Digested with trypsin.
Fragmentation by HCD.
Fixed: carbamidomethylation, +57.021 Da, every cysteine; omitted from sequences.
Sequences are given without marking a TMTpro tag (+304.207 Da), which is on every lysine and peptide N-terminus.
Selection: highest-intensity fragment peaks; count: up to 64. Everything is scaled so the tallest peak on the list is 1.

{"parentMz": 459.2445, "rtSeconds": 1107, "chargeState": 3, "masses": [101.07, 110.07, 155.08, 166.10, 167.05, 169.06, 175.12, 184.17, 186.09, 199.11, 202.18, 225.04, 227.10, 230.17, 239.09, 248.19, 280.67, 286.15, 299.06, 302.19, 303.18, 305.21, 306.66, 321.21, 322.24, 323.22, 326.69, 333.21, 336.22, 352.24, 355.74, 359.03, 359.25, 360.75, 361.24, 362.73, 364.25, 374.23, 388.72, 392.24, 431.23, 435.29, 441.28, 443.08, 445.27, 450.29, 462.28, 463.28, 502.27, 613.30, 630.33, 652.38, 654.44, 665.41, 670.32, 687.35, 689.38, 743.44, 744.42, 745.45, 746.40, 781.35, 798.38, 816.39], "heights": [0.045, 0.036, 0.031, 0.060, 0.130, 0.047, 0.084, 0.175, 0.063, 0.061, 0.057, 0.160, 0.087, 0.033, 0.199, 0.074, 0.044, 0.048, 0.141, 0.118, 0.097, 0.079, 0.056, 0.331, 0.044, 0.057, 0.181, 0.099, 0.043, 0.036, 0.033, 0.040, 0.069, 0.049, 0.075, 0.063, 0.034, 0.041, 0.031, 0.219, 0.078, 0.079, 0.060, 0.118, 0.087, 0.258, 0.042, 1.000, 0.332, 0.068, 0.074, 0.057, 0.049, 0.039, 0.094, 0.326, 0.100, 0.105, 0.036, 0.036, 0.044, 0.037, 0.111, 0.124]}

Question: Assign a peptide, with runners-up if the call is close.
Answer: SAPEGQAQQR (confidence 0.99)

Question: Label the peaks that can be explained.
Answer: {"y1 +R": 175.12, "y2 +Q": 303.18, "y3 +Q": 431.23, "y4 +A": 502.27, "y5 +Q": 630.33, "y6 +G": 687.35, "y7 +E": 816.39, "b1 +S": 392.24, "b2 +A": 463.28, "b4 +PE": 689.38, "b5 +G": 746.40, "y2-17": 286.15, "y5-17": 613.30, "y6-17": 670.32, "y7-18": 798.38, "b2-18": 445.27, "a1": 364.25, "a2": 435.29, "internal-GQ": 186.09, "internal-PE-28": 199.11, "internal-PE": 227.10, "Imm-Q": 101.07, "intact tag": 305.21}

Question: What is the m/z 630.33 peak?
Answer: m/z 630.33: y5, the last 5 residues (QAQQR), charge 1+.

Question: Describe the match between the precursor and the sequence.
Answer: Calculation gives m/z 459.2465, hence an error of -4.3 ppm.

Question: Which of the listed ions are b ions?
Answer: b1, b2, b4 and b5.